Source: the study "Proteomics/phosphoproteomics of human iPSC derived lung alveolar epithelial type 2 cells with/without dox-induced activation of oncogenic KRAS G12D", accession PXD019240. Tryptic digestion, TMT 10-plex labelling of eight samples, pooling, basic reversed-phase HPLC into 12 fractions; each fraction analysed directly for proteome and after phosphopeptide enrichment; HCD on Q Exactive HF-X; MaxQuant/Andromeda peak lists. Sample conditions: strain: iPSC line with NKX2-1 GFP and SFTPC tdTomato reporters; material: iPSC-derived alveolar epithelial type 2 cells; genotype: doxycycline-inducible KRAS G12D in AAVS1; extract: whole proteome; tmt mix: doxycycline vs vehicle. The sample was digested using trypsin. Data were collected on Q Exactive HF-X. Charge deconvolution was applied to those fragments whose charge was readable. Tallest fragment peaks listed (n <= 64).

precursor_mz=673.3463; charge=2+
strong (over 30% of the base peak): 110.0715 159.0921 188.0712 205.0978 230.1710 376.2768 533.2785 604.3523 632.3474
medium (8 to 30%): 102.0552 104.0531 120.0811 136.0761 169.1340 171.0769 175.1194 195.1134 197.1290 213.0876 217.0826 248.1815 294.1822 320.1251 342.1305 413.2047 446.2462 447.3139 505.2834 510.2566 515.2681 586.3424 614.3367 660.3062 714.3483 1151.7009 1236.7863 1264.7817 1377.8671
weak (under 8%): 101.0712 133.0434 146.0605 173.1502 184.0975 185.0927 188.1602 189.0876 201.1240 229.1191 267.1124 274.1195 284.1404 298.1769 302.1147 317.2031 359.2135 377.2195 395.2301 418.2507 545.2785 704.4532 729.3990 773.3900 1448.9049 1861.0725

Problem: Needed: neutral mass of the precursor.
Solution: The neutral mass is 1344.678 Da, from (m/z − 1.00728) × 2.

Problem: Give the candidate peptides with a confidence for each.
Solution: [+229.1629]-SESVPPVTDW [0.99]

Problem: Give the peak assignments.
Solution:
102.06,Imm-E
159.09,Imm-W
205.10,y1
230.17,intact tag
294.18,int VPP
298.18,int PVT
302.11,y2-H2O
317.20,b1
320.13,y2
395.23,int PPVT
413.20,int ESVP
418.25,a2
446.25,b2
505.28,a3
510.26,int PPVTD
515.27,b3-H2O
533.28,b3
604.35,a4
614.34,b4-H2O
632.35,b4
714.35,y6
729.40,b5